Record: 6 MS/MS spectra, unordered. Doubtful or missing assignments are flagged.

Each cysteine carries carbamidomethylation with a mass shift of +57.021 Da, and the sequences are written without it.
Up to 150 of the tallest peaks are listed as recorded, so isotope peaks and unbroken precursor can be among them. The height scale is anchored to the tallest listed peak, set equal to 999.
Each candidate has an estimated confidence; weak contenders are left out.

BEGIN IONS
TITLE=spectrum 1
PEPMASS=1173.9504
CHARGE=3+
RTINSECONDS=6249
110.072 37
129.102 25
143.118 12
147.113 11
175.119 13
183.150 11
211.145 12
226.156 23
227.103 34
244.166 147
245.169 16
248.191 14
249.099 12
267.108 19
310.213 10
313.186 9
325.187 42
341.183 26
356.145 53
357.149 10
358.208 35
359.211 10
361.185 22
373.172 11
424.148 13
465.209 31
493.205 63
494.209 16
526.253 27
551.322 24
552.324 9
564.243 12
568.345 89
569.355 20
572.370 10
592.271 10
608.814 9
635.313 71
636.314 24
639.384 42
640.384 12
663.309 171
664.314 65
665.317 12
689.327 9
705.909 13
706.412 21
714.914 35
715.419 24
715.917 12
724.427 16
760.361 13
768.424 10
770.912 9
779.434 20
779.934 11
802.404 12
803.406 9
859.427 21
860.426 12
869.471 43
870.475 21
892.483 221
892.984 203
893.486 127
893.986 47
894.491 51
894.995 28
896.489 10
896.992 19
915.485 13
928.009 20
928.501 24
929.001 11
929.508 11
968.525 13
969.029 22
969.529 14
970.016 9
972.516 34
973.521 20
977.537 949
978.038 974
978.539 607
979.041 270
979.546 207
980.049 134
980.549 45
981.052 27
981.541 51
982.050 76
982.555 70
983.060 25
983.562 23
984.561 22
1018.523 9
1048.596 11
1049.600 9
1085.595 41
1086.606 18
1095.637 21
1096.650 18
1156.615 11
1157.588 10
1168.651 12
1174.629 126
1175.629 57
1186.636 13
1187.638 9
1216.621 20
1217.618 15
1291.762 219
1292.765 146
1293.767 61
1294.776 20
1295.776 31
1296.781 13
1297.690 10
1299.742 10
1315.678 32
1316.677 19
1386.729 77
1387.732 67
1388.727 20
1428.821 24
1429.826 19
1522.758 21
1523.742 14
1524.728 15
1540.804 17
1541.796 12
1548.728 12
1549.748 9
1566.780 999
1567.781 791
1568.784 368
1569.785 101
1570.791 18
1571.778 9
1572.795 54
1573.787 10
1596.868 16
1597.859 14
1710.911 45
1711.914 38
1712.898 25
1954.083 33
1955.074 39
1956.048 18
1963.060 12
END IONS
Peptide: [Carbamyl]-IWYHTFYNELRVAPDEHPILLTEAPLNPK
Posterior probability: 90%
Interpreted peaks: 147.11 (y1), 244.17 (y2), 358.21 (y3), 568.35 (y5), 639.38 (y6), 768.42 (y7), 869.47 (y8), 1095.64 (y10), 892.48 (y16++), 928.01 (y17++), 1954.08 (y18), 977.54 (y18++), 226.16 (y2-H2O), 341.18 (y3-NH3), 551.32 (y5-NH3), 968.53 (y18-H2O++), 969.03 (y18-NH3++), 1548.73 (b11-H2O), 1572.80 (b26-H2O++), 129.10 (a1), 183.15 (int PI-CO), 211.15 (int PI), 249.10 (int EH-H2O), 267.11 (int EH), 325.19 (int PLN), 689.33 (int PDEHPI), 110.07 (immonium H), 245.17 (y2 isotope), 359.21 (y3 isotope), 552.32 (y5-NH3 isotope), 640.38 (y6 isotope), 870.48 (y8 isotope), 892.98 (y16++ isotope), 893.49 (y16++ 2nd isotope), 893.99 (y16++ 3rd isotope), 969.53 (y18-NH3++ isotope), 978.04 (y18++ isotope), 978.54 (y18++ 2nd isotope), 979.04 (y18++ 3rd isotope), 1096.65 (y10 isotope), 1955.07 (y18 isotope)

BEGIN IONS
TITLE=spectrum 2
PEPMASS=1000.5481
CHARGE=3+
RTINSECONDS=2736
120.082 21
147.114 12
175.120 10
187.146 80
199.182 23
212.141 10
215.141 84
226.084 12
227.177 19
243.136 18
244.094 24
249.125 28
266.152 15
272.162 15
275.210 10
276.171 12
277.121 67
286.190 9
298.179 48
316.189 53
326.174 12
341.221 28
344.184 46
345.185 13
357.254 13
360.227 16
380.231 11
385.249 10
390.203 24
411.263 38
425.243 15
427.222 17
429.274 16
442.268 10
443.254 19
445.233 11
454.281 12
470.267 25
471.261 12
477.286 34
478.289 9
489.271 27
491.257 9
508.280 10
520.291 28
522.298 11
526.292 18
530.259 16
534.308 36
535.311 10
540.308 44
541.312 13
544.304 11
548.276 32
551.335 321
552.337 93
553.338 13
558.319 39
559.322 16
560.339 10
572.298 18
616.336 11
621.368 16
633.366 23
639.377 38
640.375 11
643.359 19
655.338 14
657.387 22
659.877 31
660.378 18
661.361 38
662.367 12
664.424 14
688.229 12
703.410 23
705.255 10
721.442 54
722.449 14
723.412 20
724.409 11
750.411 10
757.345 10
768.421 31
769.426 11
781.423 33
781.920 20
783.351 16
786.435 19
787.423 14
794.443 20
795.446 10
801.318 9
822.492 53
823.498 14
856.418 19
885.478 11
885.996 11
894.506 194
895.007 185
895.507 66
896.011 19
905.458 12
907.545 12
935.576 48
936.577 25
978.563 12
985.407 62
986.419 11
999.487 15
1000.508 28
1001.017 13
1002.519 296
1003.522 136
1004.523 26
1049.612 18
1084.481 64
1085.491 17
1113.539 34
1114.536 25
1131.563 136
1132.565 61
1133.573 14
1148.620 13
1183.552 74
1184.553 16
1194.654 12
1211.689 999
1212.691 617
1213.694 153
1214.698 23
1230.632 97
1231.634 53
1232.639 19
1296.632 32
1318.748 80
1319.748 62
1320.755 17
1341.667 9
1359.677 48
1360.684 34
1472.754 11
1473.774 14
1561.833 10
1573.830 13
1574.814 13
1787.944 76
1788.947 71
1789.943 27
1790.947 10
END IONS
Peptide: DAGTITGLNVLRIINEPTAAAIAYGLDKK picked at isotope +1
Posterior probability: 40%
Next best: DAGTITGLN[Deamidated]VLRIINEPTAAAIAYGLDKK [40%]; DAGTITGLNVLRIIN[Deamidated]EPTAAAIAYGLDKK [5%]
Interpreted peaks for the first candidate: 147.11 (y1), 275.21 (y2), 560.34 (y5), 723.41 (y6), 794.44 (y7), 907.55 (y8), 978.56 (y9), 1049.61 (y10), 1318.75 (y13), 659.88 (y13++), 1561.83 (y15), 781.42 (y15++), 894.51 (y17++), 244.09 (b3), 1211.69 (b12), 272.16 (y5-NH3++), 886.00 (y17-NH3++), 226.08 (b3-H2O), 1194.65 (b12-NH3), 298.18 (int TIT-H2O), 316.19 (int TIT), 341.22 (int IIN), 385.25 (int ITGL), 470.27 (int IINE), 660.38 (y13++ isotope), 781.92 (y15++ isotope), 795.45 (y7 isotope), 895.01 (y17++ isotope), 895.51 (y17++ 2nd isotope), 896.01 (y17++ 3rd isotope), 1212.69 (b12 isotope), 1213.69 (b12 2nd isotope), 1214.70 (b12 3rd isotope), 1319.75 (y13 isotope), 1320.76 (y13 2nd isotope)

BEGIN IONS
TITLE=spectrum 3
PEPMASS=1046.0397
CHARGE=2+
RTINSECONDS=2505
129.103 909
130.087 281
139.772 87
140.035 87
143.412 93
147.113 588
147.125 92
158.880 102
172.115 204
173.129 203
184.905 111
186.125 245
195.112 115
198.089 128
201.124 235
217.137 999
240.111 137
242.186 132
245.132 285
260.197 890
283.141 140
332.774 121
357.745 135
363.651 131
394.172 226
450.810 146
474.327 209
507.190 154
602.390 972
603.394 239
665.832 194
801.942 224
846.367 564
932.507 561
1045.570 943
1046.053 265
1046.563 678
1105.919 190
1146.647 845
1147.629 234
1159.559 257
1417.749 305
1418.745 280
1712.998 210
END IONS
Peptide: MIQ[Deamidated]DGKGDVTITNDGATILK
Posterior probability: 99%
Interpreted peaks: 147.11 (y1), 260.20 (y2), 474.33 (y4), 602.39 (y6), 932.51 (y9), 1146.65 (y11), 1417.75 (y14), 801.94 (y16++), 245.13 (b2), 846.37 (b8), 1159.56 (b11), 129.10 (y1-H2O), 130.09 (y1-NH3), 242.19 (y2-H2O), 217.14 (a2), 173.13 (int VT-CO), 186.13 (int GK), 201.12 (int VT), 603.39 (y6 isotope), 1418.75 (y14 isotope)

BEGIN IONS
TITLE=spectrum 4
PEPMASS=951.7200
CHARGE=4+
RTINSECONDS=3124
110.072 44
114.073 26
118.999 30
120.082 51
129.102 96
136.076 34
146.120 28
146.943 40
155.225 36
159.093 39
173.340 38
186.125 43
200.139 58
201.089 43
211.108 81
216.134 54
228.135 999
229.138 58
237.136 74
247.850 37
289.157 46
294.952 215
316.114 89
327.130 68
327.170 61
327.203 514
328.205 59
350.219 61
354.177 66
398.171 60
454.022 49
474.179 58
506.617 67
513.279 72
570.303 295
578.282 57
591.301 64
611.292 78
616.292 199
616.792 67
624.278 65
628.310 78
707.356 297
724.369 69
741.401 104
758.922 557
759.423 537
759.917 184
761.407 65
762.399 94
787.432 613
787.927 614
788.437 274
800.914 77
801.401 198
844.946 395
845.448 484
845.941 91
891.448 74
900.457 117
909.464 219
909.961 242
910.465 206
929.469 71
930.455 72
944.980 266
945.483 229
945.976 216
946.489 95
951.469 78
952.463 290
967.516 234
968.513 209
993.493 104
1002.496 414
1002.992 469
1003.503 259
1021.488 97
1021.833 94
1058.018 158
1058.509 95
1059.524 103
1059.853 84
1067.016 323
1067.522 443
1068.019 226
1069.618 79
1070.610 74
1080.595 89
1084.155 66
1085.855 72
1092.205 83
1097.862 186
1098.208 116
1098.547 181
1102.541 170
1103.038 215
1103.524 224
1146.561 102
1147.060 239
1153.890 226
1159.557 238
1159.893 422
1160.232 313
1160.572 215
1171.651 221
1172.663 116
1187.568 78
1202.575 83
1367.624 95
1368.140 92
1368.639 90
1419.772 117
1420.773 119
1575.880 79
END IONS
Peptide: LNVWDLSKIGEEQSAEDAEDGPPELLFIHGGHTAK picked at isotope +1
Posterior probability: 90%
Interpreted peaks: 570.30 (y6), 707.36 (y7), 354.18 (y7++), 967.52 (y9), 1080.60 (y10), 1419.77 (y13), 758.92 (y14++), 787.43 (y15++), 844.95 (y16++), 909.46 (y17++), 944.98 (y18++), 1002.50 (y19++), 1067.02 (y20++), 1102.54 (y21++), 1367.62 (y26++), 1021.49 (y29+++), 1159.56 (y32+++), 228.14 (b2), 327.20 (b3), 513.28 (b4), 628.31 (b5), 741.40 (b6), 1069.62 (b9), 900.46 (b16++), 993.49 (b18++), 1058.02 (b19++), 129.10 (y1-H2O), 211.11 (b2-NH3), 611.29 (b5-NH3), 724.37 (b6-NH3), 891.45 (b16-H2O++), 200.14 (a2), 951.47 (p++++), 201.09 (int AE), 216.13 (int SK), 316.11 (int GEE), 110.07 (immonium H), 120.08 (immonium F), 159.09 (immonium W), 229.14 (b2 isotope), 328.21 (b3 isotope), 759.42 (y14++ isotope), 787.93 (y15++ isotope), 845.45 (y16++ isotope), 909.96 (y17++ isotope), 910.47 (y17++ 2nd isotope), 945.48 (y18++ isotope), 968.51 (y9 isotope), 1002.99 (y19++ isotope), 1067.52 (y20++ isotope), 1068.02 (y20++ 2nd isotope), 1103.04 (y21++ isotope), 1159.89 (y32+++ isotope), 1160.23 (y32+++ 2nd isotope), 1160.57 (y32+++ 3rd isotope), 1420.77 (y13 isotope)

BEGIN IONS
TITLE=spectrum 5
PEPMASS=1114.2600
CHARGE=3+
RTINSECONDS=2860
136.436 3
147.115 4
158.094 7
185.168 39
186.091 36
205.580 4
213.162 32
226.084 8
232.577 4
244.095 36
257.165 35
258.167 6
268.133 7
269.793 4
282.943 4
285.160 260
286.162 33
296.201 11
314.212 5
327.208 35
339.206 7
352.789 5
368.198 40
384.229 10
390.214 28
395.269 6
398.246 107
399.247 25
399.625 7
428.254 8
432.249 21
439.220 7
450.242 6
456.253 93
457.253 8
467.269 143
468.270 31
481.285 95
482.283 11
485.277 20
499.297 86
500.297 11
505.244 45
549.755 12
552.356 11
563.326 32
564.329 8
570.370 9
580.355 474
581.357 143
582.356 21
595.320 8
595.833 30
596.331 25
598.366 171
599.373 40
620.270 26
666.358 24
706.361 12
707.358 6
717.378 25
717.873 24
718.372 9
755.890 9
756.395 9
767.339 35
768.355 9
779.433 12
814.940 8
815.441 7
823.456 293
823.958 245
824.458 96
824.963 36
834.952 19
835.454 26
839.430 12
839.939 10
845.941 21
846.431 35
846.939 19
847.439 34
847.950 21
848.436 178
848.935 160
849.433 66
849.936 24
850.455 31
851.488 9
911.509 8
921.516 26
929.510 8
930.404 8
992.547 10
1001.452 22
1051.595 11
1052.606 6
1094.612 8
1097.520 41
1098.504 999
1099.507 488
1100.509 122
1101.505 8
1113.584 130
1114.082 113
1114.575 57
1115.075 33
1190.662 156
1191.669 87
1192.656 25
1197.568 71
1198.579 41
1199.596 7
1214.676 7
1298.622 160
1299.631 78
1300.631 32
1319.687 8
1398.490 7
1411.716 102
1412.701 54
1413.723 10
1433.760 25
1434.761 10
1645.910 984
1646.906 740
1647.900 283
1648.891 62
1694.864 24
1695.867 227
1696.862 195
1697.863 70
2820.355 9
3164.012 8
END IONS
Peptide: [Carbamyl]-QATKDAGQISGLNVLRVINEPTAAALAYGLDK
Posterior probability: 90%
Interpreted peaks: 147.12 (y1), 432.25 (y4), 595.32 (y5), 666.36 (y6), 779.43 (y7), 390.21 (y7++), 921.52 (y9), 992.55 (y10), 1190.66 (y12), 595.83 (y12++), 1319.69 (y13), 1433.76 (y14), 717.38 (y14++), 1645.91 (y16), 823.46 (y16++), 814.94 (y16-NH3++), 226.08 (b2-NH3), 244.10 (int DAG), 285.16 (int GLN), 327.21 (int LNV), 384.23 (int GLNV), 456.25 (int VINE), 286.16 (int GLN isotope), 457.25 (int VINE isotope), 596.33 (y12++ isotope), 717.87 (y14++ isotope), 718.37 (y14++ 2nd isotope), 815.44 (y16-NH3++ isotope), 823.96 (y16++ isotope), 824.46 (y16++ 2nd isotope), 824.96 (y16++ 3rd isotope), 1191.67 (y12 isotope), 1434.76 (y14 isotope), 1646.91 (y16 isotope), 1647.90 (y16 2nd isotope), 1648.89 (y16 3rd isotope)

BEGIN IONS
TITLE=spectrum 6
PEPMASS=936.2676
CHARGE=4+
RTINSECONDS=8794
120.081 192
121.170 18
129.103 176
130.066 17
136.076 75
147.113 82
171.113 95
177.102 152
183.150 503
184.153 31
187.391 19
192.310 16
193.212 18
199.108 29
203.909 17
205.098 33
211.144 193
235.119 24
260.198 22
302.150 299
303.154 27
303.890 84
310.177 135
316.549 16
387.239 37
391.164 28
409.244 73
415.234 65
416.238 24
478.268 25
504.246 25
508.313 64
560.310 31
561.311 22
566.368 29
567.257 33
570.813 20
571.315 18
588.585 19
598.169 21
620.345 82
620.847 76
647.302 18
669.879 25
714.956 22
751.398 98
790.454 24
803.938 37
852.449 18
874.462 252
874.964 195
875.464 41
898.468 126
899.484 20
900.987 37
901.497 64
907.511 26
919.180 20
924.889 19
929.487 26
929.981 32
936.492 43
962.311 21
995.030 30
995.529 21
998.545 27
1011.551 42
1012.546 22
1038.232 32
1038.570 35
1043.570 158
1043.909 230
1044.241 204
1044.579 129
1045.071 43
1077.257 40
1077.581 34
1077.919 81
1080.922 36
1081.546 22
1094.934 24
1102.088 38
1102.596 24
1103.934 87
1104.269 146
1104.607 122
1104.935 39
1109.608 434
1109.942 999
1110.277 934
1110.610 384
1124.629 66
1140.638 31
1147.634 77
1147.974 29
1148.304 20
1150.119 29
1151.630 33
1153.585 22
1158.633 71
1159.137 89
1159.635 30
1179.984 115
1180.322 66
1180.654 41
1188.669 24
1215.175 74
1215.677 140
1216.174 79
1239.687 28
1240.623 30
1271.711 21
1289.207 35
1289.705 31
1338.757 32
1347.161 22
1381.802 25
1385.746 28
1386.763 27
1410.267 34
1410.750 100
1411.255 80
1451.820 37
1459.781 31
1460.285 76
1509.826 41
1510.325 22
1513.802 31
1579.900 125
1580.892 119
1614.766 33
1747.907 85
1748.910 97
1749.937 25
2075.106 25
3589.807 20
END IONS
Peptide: GFPLPTPARVQLYNVVLQPHQNFLLFGADVVYK picked at isotope +1
Posterior probability: 90%
Interpreted peaks: 147.11 (y1), 310.18 (y2), 409.24 (y3), 508.31 (y4), 751.40 (y7), 898.47 (y8), 1011.55 (y9), 1124.63 (y10), 1271.71 (y11), 1385.75 (y12), 1513.80 (y13), 1747.91 (y15), 874.46 (y15++), 995.03 (y17++), 1289.21 (y22++), 1043.57 (y27+++), 1077.26 (y28+++), 1109.61 (y29+++), 205.10 (b2), 302.15 (b3), 415.23 (b4), 129.10 (y1-H2O), 929.49 (y16-H2O++), 929.98 (y16-NH3++), 1147.63 (b11-NH3), 177.10 (a2), 387.24 (a4), 391.16 (int FGAD), 120.08 (immonium F), 136.08 (immonium Y), 303.15 (b3 isotope), 416.24 (b4 isotope), 874.96 (y15++ isotope), 875.46 (y15++ 2nd isotope), 995.53 (y17++ isotope), 1012.55 (y9 isotope), 1043.91 (y27+++ isotope), 1044.24 (y27+++ 2nd isotope), 1044.58 (y27+++ 3rd isotope), 1109.94 (y29+++ isotope), 1110.28 (y29+++ 2nd isotope), 1110.61 (y29+++ 3rd isotope), 1289.71 (y22++ isotope), 1748.91 (y15 isotope)

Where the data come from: Source organism: Homo sapiens. enzyme=trypsin. Fragmentation mode: HCD.